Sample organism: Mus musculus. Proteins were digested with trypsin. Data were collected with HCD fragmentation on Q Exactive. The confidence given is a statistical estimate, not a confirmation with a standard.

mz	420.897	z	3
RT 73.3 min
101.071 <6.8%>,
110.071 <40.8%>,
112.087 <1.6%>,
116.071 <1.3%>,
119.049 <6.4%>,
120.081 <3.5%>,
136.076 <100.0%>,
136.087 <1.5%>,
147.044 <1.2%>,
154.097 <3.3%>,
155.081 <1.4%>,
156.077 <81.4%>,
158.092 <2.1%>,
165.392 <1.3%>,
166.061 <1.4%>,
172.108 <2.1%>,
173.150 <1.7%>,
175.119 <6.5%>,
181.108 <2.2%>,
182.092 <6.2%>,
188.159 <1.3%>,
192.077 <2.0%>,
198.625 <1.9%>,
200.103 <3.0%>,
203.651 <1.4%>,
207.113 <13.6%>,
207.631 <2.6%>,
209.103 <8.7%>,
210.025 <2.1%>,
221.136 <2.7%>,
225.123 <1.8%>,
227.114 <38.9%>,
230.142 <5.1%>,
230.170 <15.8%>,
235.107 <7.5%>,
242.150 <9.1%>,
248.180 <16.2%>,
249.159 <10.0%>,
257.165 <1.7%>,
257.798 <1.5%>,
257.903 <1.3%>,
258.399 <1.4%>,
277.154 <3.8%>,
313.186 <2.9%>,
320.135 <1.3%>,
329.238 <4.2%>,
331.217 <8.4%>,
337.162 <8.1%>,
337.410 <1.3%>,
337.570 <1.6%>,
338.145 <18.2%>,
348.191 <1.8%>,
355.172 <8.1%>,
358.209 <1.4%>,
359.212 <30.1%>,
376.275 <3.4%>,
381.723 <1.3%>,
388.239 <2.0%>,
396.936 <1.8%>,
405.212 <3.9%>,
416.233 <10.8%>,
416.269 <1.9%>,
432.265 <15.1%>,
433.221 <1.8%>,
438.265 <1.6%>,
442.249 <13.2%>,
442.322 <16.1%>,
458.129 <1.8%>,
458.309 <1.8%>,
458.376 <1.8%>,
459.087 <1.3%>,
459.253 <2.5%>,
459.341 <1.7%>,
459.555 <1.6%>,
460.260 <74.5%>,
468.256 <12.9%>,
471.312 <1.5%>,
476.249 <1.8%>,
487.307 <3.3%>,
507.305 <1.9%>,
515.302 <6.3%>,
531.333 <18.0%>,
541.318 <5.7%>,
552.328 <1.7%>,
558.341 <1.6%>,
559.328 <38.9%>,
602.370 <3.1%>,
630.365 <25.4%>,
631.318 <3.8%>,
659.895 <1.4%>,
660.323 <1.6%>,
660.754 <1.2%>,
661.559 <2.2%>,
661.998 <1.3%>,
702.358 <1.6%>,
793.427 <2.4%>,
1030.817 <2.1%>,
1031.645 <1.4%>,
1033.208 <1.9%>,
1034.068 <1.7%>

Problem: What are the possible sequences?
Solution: (tmt)-ETVAYLQAH, secure

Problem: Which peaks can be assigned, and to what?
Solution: [(101.07, "imm. Q"), (110.07, "imm. H"), (136.08, "imm. Y"), (156.08, "y1"), (172.11, "internal QA-CO"), (200.10, "internal QA"), (207.11, "internal AY-CO"), (209.10, "y2-H2O"), (227.11, "y2"), (230.17, "cleaved tag"), (235.11, "internal AY"), (242.15, "internal LQ"), (249.16, "internal YL-CO"), (277.15, "internal YL"), (313.19, "internal LQA"), (331.22, "a1"), (337.16, "y3-H2O"), (338.15, "y3-NH3"), (348.19, "internal AYL"), (355.17, "y3"), (359.21, "b1"), (405.21, "internal YLQ"), (432.27, "a2"), (442.25, "b2-H2O"), (460.26, "b2"), (468.26, "y4"), (476.25, "internal AYLQ"), (531.33, "a3"), (541.32, "b3-H2O"), (559.33, "b3"), (602.37, "a4"), (630.37, "b4"), (631.32, "y5"), (702.36, "y6"), (793.43, "b5")]

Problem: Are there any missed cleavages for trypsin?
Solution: Zero.

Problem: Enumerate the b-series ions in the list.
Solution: b1, b2, b3, b4 and b5.